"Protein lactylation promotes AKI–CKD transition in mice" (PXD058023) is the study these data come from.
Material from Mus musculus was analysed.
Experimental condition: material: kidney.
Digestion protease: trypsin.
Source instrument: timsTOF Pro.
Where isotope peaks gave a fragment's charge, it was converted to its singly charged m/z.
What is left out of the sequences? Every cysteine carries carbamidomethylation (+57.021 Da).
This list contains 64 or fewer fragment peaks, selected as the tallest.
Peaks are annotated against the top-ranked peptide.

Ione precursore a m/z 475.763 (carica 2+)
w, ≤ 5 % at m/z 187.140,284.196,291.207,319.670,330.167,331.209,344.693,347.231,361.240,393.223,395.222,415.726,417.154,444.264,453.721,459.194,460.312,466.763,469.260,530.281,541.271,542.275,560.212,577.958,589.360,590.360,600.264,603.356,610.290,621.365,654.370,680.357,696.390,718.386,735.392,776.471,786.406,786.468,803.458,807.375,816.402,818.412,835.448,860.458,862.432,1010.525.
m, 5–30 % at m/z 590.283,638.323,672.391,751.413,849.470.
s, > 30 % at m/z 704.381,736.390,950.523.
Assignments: b3 = 330.167 | y2 = 361.240 | b4-H2O = 459.194 | precursor-H2O^2 = 466.763 | b5 = 590.283 | y4-H2O = 603.356 | y4 = 621.365 | y5-CH4SO = 672.391 | y5-H2O = 718.386 | y5 = 736.390 | b6-H2O = 786.406 | y6 = 849.470 | precursor = 950.523
Sequence: TLDM[Oxidation]IK[hydroxyisobutyryl]K (0.90)
Matched intensity: 63%
Precursor neutral mass: 949.511 Da